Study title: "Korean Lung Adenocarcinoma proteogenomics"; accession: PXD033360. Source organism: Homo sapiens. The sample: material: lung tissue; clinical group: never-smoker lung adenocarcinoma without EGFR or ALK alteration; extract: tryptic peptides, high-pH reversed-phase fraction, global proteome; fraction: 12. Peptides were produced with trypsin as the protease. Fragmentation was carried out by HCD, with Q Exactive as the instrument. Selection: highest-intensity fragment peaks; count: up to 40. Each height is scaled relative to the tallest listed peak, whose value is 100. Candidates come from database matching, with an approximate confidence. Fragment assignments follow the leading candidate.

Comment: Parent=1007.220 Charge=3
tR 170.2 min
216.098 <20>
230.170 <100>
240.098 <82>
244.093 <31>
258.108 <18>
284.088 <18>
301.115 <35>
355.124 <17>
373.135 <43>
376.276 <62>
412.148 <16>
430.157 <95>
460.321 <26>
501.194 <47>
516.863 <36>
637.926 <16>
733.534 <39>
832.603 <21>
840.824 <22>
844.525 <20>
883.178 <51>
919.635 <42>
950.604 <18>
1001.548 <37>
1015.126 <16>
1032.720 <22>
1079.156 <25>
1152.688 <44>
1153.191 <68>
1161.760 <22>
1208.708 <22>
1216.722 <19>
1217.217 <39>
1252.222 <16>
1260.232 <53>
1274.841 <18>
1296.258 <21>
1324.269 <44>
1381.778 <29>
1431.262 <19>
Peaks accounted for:
ion	m/z
y1	376.276
y2	733.534
y3	832.603
y4	919.635
y4++	460.321
y5	1032.720
y5++	516.863
y6	1161.760
y7	1274.841
y7++	637.926
y10++	844.525
y12++	950.604
y13++	1015.126
y14++	1079.156
y15++	1152.688
y16++	1216.722
y17++	1260.232
y19++	1324.269
y19+++	883.178
y20++	1381.778
b2	258.108
b3	373.135
b4	430.157
b5	501.194
b2-H2O	240.098
b3-H2O	355.124
b4-H2O	412.148
prec-NH3+++	1001.548
internal SQ	216.098
internal QD	244.093
internal QDG	301.115
whole tag	230.170
y15++ 13C	1153.191
y16++ 13C	1217.217
Top hit: [Acetyl]-SQDGASQFQEVIRQELELSVK[TMT6plex]K[TMT6plex] [99%]
Modified residues: acetylation on the N-terminus, a TMT 6/10/11-plex tag on K21 and a TMT 6/10/11-plex tag on K22
Calculated mass: 3018.6392 Da
Bonds covered: 17 of 21
From protein: UTP--glucose-1-phosphate uridylyltransferase (UGP2, Q16851)
Position in protein: 13-34
Order not shown by the fragments: S1-Q2, V11-I12, R13-E15